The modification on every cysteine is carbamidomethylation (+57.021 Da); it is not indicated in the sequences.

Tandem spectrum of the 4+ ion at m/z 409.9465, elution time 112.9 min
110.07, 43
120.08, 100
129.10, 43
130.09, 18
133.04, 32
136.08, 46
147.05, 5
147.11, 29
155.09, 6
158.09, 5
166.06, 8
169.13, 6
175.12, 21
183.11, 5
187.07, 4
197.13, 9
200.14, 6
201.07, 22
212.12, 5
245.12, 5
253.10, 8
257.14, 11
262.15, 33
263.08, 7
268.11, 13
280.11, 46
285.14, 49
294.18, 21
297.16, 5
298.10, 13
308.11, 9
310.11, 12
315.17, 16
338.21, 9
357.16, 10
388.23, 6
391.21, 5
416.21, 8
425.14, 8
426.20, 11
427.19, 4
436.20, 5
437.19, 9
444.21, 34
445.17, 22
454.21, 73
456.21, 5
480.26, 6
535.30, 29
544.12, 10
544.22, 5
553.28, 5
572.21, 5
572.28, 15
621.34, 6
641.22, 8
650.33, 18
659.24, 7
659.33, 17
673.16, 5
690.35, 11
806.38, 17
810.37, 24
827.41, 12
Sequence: KADEVFHCPVCFK (0.99)
PTMs: only the fixed ones
Formula: C73H109N19O20S2
Precursor error: +1.9 ppm
Bond coverage: 10 of 12
Protein: Ras-responsive element-binding protein 1 (RREB1, Q92766)
Position in protein: 203-215
Protein's organism: Homo sapiens
Observed mass: 1635.757 Da
Ions assigned: imm(F) (120.08) | y3 (454.21) | int. FH (285.14) | int. CF-CO (280.11) | y1-H2O (129.10) | imm(H) (110.07) | b4 (444.21) | imm(C(cam)) (133.04) | y1 (147.11) | y6 (810.37) | int. FHC (445.17) | y2 (294.18) | y1-NH3 (130.09) | y5 (650.33) | b3 (315.17) | int. HC (298.10) | b7 (827.41) | b4-H2O (426.20) | b6 (690.35) | int. FH-CO (257.14) | int. CPV (357.16) | int. CF (308.11) | y3-NH3 (437.19) | int. PV (197.13) | a4 (416.21) | b2 (200.14) | int. PV-CO (169.13) | b3-H2O (297.16) | b2-NH3 (183.11) | y3-H2O (436.20) | y4 (553.28) | int. AD (187.07) | b4-NH3 (427.19)

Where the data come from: This one is from Homo sapiens. Experimental condition: strain: HEK293T; material: cells; method: Q Exactive, data-dependent MS/MS. The protease used was trypsin. Dissociation method: HCD.